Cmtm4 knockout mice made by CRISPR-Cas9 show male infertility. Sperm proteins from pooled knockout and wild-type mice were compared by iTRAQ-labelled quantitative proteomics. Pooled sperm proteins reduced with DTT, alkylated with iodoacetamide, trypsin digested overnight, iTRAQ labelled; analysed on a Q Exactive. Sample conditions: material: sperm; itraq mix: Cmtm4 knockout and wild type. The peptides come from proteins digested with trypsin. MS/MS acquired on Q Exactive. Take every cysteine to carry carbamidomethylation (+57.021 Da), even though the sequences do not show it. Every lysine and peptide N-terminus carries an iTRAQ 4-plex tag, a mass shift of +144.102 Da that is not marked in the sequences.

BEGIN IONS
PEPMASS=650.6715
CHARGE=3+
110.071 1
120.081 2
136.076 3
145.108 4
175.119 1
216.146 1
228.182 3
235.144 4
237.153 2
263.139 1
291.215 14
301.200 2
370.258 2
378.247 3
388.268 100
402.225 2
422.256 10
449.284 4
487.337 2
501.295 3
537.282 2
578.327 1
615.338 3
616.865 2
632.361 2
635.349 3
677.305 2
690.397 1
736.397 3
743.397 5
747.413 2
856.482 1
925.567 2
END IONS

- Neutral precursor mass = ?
  Result 1948.993 Da; calc: (m/z − 1.00728) × 3.

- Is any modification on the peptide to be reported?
  No.

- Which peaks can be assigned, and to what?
  tag ion at 145.108 | b1 at 216.146 | y1 at 291.215 | y2 at 378.247 | b2 at 402.225 | y3 at 449.284 | b3 at 501.295 | y4 at 578.327 | b4 at 615.338 | y5 at 635.349 | y6 at 736.397 | b5 at 743.397 | b6 at 856.482

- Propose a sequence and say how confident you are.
  AWVNQLETQTGEASK (confidence 0.90)

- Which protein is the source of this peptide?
  Ras GTPase-activating-like protein IQGAP2 (Iqgap2, Q3UQ44), residues 1010 to 1024.